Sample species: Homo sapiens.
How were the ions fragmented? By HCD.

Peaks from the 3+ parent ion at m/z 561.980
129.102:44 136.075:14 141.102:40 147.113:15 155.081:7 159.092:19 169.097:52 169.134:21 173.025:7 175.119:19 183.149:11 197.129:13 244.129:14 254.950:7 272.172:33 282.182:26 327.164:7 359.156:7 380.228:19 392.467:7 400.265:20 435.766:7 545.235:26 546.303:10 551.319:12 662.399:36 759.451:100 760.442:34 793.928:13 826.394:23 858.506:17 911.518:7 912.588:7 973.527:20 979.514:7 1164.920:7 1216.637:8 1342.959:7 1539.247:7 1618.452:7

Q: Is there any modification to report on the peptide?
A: The answer is no.

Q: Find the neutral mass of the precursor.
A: Computed: 1682.918 Da. Method: (m/z − 1.00728) × 3.

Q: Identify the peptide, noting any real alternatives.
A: PALWDKDVPVYKPR
P(correct): 99%

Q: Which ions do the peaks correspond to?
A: 136.075 imm. Y, 141.102 a2, 159.092 imm. W, 169.097 b2, 169.134 internal VP-CO, 175.119 y1, 197.129 internal VP, 244.129 internal DK, 272.172 y2, 282.182 b3, 359.156 internal DKD, 380.228 y6²⁺, 400.265 y3, 545.235 internal WDKD, 546.303 y4-NH3, 551.319 y9²⁺, 662.399 y5, 759.451 y6, 793.928 y13²⁺, 826.394 b7, 858.506 y7

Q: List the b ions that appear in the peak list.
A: b2, b3 and b7.

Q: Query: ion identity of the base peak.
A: mz=759.451; ion=y6; description=the last 6 residues (PVYKPR), charge 1+